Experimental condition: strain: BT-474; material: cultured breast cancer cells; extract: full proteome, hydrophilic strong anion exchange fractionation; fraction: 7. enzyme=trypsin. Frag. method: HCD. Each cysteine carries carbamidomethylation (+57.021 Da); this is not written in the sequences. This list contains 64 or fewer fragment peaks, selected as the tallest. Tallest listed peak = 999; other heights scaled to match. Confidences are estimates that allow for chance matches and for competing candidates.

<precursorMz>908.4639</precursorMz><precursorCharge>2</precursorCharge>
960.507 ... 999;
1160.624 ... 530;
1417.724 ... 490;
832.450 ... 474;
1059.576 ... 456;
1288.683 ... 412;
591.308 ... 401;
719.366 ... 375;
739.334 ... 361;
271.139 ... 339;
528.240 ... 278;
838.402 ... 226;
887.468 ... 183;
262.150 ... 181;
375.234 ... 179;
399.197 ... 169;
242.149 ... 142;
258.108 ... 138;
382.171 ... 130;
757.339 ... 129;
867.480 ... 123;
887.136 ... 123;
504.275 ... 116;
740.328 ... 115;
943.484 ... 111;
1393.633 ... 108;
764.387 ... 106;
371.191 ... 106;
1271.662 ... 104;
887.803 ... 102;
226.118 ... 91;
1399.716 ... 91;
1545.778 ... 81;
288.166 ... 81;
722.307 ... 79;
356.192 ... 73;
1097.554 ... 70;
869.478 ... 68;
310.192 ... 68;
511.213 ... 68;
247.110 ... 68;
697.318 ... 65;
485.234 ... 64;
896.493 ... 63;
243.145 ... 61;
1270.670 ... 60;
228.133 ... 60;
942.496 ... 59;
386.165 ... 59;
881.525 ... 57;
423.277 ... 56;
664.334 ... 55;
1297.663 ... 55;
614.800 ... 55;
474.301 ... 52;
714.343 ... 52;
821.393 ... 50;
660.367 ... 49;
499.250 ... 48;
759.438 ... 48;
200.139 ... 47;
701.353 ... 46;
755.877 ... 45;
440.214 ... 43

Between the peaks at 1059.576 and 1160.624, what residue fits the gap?
Gap 101.048: threonine (T), residue mass 101.048.

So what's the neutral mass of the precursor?
1814.913 Da, i.e. (m/z − 1.00728) × 2.

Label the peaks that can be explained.
262.150 = y2 +SR | 375.234 = y3 +L | 504.275 = y4 +E | 591.308 = y5 +S | 719.366 = y6 +Q | 832.450 = y7 +L | 960.507 = y8 +Q | 1059.576 = y9 +V | 1160.624 = y10 +T | 1288.683 = y11 +Q | 1417.724 = y12 +E | 1545.778 = y13 +Q | 271.139 = b2 +[+43.0058]-NL | 399.197 = b3 +Q | 528.240 = b4 +E | 757.339 = b6 +QT | 1097.554 = b9 +VQL | 701.353 = y6-H2O | 942.496 = y8-H2O | 943.484 = y8-NH3 | 1270.670 = y11-H2O | 1271.662 = y11-NH3 | 1399.716 = y12-H2O | 764.387 = y13-H2O++ | 382.171 = b3-NH3 | 511.213 = b4-NH3 | 739.334 = b6-H2O | 838.402 = b7-H2O | 243.145 = a2 | 200.139 = int. VQ-CO | 228.133 = int. VQ | 242.149 = int. LQ | 258.108 = int. QE | 371.191 = int. LQE | 386.165 = int. QEQ | 499.250 = int. LQEQ

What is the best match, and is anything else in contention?
#1 [+43.0058]-NLQEQTVQLQSELSR - almost certain, 99%

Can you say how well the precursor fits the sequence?
That is an error of +0.5 ppm, since the calculated m/z is 908.4634.

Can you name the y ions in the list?
y2, y3, y4, y5, y6, y7, y8, y9, y10, y11, y12 and y13.

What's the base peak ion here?
The peak at m/z 960.507 is the ion y8, which here means the last 8 residues (QLQSELSR), charge 1+.

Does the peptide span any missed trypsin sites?
None present.